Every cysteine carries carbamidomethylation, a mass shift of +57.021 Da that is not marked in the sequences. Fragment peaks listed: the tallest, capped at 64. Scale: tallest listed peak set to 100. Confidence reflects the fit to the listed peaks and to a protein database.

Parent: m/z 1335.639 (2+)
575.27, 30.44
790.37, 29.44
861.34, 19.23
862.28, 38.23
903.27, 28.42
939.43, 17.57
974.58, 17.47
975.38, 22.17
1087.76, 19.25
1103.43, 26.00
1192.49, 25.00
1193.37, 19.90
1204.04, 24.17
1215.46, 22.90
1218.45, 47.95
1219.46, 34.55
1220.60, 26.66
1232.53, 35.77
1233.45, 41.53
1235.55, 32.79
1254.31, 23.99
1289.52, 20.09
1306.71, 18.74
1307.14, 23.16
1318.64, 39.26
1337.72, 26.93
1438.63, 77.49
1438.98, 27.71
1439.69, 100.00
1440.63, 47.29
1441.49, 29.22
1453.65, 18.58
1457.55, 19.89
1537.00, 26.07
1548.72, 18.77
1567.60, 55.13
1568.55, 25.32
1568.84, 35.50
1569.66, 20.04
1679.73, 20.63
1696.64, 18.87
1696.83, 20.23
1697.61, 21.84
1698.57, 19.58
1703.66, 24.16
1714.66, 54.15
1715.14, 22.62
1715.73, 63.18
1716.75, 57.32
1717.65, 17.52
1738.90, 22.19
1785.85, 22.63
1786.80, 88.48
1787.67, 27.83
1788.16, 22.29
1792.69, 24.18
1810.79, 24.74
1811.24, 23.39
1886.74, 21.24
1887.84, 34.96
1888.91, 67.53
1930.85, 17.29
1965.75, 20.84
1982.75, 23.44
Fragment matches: 1438.63 y13; 1567.60 y14 or b15; 1714.66 y15; 1218.45 y11; 1232.53 b12; 1219.46 y11 13C; 575.27 y5; 790.37 y7; 1103.43 b11 or y10; 1792.69 b17-NH3; 1215.46 b12-NH3; 1785.85 y16; 1886.74 y17; 1289.52 b13; 861.34 y8; 1696.64 b16; 939.43 b10-NH3; 974.58 y9
Suggested sequence: ALGADVEQTAFEGYDELATNPLFAK - 90%
Formula: C120H180N28O41 | Monoisotopic mass: 2669.2861 Da | Matched intensity: 29% | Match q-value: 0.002 | Neutral mass: 2669.263 Da

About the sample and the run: The sample comes from Rhizobium cf. leguminosarum. Whole-cell lysates in SDS buffer, acetone precipitation, urea/thiourea resuspension, TCEP reduction, chloroacetamide alkylation, overnight trypsin digestion, C18 StageTip cleanup; label-free DDA on LTQ Orbitrap Elite. Digestion of the proteins employed trypsin. Instrument: LTQ Orbitrap Elite, CID. MS2 resolution: low (0.5 m/z tolerance).